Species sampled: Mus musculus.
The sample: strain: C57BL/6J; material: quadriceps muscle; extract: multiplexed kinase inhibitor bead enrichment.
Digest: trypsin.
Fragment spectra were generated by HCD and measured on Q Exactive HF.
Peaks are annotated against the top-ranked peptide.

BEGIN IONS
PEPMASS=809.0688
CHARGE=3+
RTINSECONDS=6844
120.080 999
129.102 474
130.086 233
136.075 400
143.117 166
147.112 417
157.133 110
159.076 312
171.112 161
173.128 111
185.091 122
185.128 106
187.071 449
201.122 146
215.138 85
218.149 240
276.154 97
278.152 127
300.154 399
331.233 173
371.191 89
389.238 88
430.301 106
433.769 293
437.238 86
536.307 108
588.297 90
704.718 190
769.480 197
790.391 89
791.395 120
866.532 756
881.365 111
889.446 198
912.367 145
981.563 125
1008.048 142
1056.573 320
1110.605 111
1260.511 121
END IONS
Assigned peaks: none made
First choice: unknown
Observed mass: 2424.185 Da